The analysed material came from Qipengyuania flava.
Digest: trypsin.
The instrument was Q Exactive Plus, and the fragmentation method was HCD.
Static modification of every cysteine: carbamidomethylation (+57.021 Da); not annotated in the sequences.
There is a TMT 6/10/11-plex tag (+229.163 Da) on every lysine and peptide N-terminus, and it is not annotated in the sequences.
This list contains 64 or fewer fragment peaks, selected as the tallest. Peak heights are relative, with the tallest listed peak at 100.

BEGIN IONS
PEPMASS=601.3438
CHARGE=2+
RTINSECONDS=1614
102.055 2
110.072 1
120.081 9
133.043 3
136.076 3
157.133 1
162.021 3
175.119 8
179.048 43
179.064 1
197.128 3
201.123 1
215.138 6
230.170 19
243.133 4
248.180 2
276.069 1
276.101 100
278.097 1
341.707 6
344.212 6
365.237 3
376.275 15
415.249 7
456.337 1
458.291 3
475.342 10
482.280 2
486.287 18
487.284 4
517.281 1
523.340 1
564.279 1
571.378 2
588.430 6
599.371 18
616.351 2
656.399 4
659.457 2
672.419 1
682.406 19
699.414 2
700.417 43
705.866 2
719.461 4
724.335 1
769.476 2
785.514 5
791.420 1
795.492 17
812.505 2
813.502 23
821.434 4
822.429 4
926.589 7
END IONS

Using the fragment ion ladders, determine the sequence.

Charge 2+ and m/z 601.3438 put the neutral mass of the precursor at 1200.673 Da.

b ladder from the N-terminus, baseline proton = 1.007:
b1 344.212: +343.205 = N with the terminal +229.16
b2 415.249: +71.037 = A
b3 486.287: +71.038 = A
b4 599.371: +113.084 = L/I
b5 700.417: +101.046 = T
b6 813.502: +113.085 = L/I
b7 926.589: +113.087 = L/I
Whole peptide (MH+, less water) minus the last b ion: 257.08 = a gap that may be C(+57.02) + P (this step gives no order)

From these steps alone: NAALTLL[257.08]. L = Leu or Ile.

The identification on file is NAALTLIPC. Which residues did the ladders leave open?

Gap 257.08 -> PC(+57.02) (257.083)
The whole peptide comes to 1200.674 Da, against 1200.673 measured.

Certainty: high
Ion assignments: 276.101 y2 | 179.048 y1 | 700.417 b5 | 813.502 b6 | 230.170 cleaved tag | 682.406 b5-H2O | 599.371 b4 | 486.287 b3 | 795.492 b6-H2O | 926.589 b7 | 415.249 b2 | 344.212 b1 | 215.138 internal LT | 197.128 internal LT-H2O | 133.043 imm. C(cam) | 458.291 a3 | 571.378 a4 | 672.419 a5